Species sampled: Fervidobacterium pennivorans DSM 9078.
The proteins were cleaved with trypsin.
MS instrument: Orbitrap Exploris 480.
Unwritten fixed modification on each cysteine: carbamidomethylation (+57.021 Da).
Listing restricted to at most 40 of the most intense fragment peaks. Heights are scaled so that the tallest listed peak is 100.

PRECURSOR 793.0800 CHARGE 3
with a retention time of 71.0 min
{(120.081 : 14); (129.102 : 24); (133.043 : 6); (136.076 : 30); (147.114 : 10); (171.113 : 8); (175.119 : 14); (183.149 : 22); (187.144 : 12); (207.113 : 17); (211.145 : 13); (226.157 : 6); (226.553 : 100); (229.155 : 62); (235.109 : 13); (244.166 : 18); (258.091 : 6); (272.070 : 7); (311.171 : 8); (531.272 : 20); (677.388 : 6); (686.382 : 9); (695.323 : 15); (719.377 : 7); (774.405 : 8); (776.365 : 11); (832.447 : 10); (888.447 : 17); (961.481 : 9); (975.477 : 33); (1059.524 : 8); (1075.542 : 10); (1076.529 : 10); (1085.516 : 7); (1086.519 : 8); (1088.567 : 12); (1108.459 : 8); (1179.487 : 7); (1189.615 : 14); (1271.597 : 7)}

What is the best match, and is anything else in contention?
AYENKLLENITISSDGQGSLPK - very high

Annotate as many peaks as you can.
129.10 [y1-H2O]; 136.08 [immonium Y]; 147.11 [y1]; 207.11 [a2]; 226.16 [y2-H2O]; 235.11 [b2]; 244.17 [y2]; 686.38 [y7]; 719.38 [b6]; 832.45 [b7]; 888.45 [y9]; 975.48 [y10]; 1075.54 [b9]; 1088.57 [y11]; 1189.62 [y12]

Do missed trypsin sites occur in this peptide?
Yes, 1; the enzyme did not cut after K5.